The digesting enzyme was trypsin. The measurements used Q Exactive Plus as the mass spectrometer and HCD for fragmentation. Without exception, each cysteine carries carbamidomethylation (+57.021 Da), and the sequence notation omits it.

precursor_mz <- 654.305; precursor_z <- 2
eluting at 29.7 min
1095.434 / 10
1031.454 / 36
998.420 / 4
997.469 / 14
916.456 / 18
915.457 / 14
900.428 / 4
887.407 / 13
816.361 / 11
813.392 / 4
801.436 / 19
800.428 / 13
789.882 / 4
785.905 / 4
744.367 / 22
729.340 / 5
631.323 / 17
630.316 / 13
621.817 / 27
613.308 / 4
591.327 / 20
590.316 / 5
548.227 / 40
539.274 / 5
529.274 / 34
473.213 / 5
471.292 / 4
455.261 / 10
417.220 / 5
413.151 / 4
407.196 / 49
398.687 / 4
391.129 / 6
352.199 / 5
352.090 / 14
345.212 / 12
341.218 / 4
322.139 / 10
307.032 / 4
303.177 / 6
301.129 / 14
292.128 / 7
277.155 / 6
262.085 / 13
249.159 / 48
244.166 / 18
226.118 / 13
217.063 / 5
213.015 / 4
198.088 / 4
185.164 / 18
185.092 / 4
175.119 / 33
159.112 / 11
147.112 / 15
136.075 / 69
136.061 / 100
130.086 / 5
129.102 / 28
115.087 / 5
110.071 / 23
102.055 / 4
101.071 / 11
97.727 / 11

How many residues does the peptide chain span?
Number of residues: 12.

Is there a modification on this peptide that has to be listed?
The answer is no.

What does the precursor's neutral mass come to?
1306.595 Da, calculated as (m/z − 1.00728) × 2.

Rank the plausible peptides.
YLGSASNCPNPK
P(correct): 99%

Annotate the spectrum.
* 129.102 = y1-H2O
* 130.086 = y1-NH3
* 136.075 = imm. Y
* 147.112 = y1
* 244.166 = y2
* 249.159 = a2
* 277.155 = b2
* 455.261 = y4
* 729.340 = y6
* 816.361 = y7
* 887.407 = y8
* 1031.454 = y10
Another precursor seems to contribute: M[Oxidation]NEDGLTPEQR/2 at m/z 653.29, with y1 175.119, b2 262.085, y2 303.177, b3 391.129, y4 529.274, y5 630.316, y7 800.428, y8 915.457